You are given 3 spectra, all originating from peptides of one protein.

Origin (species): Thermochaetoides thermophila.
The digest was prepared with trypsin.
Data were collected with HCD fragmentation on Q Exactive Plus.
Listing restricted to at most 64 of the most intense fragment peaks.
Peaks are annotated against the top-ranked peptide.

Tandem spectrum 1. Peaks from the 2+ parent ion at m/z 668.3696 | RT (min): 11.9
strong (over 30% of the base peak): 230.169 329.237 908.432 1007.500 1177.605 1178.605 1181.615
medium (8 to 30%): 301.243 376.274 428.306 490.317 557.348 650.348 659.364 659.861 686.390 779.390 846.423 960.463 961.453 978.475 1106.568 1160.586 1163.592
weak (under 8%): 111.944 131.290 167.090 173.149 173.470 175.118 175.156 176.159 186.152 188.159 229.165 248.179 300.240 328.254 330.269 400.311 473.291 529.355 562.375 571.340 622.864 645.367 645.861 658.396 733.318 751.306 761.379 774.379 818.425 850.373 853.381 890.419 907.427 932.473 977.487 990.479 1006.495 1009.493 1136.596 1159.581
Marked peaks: {"y1": 376.274, "y2": 490.317, "y3": 650.348, "y4": 779.390, "y5": 908.432, "y6": 1007.500, "b1": 329.237, "b2": 428.306, "b3": 557.348, "b4": 686.390, "b5": 846.423, "b6": 960.463, "y2-NH3": 473.291, "y4-H2O": 761.379, "y5-H2O": 890.419, "y6-NH3": 990.479, "a1": 301.243, "a2": 400.311, "a3": 529.355, "a4": 658.396, "a5": 818.425, "a6": 932.473, "precursor-H2O^2": 659.364, "precursor-NH3^2": 659.861, "intact tag": 230.169}
Assignment: (tmt)-VVEEC(cam)NK(tmt)
Confidence: high, 99%

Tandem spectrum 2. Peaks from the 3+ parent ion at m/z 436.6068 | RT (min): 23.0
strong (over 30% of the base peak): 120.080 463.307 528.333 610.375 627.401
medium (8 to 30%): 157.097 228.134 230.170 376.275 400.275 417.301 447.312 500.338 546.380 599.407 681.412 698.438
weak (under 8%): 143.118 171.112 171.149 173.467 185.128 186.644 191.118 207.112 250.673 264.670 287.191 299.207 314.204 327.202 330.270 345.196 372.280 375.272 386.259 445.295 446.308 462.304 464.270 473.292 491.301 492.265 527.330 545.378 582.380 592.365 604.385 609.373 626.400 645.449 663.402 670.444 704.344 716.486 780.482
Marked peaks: {"y1": 376.275, "y2": 463.307, "y3": 610.375, "y4": 681.412, "y5": 780.482, "b1": 287.191, "b2": 400.275, "b3": 528.333, "b4": 627.401, "b5": 698.438, "y2-H2O": 445.295, "y3-H2O": 592.365, "y4-H2O": 663.402, "a2": 372.280, "a3": 500.338, "a4": 599.407, "a5": 670.444, "internal VA-CO": 143.118, "internal VA": 171.112, "internal QV": 228.134, "immonium F": 120.080, "intact tag": 230.170}
Assignment: (tmt)-GLQVAFSK(tmt)
Confidence: high, 99%

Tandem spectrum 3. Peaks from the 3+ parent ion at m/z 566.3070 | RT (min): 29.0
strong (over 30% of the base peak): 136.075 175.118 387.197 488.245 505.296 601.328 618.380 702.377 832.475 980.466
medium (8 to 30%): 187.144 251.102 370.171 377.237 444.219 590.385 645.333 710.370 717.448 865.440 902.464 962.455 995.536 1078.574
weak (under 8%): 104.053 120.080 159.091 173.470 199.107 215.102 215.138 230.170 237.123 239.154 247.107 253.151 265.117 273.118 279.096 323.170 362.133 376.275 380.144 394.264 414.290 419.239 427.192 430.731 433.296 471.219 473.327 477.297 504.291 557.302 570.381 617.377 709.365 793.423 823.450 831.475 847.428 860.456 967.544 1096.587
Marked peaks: {"y1": 175.118, "y3": 387.197, "y4": 488.245, "y5": 601.328, "y6": 702.377, "y7": 865.440, "y8": 980.466, "b1": 377.237, "b2": 505.296, "b3": 618.380, "b4": 717.448, "b5": 832.475, "b6": 995.536, "b7": 1096.587, "y2-NH3": 273.118, "y3-NH3": 370.171, "y4-NH3": 471.219, "y7-H2O": 847.428, "y8-H2O": 962.455, "b7-H2O": 1078.574, "a2": 477.297, "a3": 590.385, "a6": 967.544, "internal TI-CO": 187.144, "internal TP": 199.107, "internal VD": 215.102, "internal TI": 215.138, "internal YT-CO": 237.123, "internal YT-H2O": 247.107, "internal DY-CO": 251.102, "internal YT": 265.117, "internal DY": 279.096, "internal DYT-H2O": 362.133, "internal DYT": 380.144, "immonium F": 120.080, "immonium Y": 136.075, "intact tag": 230.170}
Assignment: (tmt)-FQIVDYTITPDR
Confidence: high, 99%

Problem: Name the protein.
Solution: 2-isopropylmalate synthase (CTHT_0012270, G0S142, Chaetomium thermophilum).

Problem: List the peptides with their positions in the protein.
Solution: VVEECNK (316-322), GLQVAFSK (412-419), FQIVDYTITPDR (453-464).

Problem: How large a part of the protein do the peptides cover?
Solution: 27 of 614 residues covered (4%).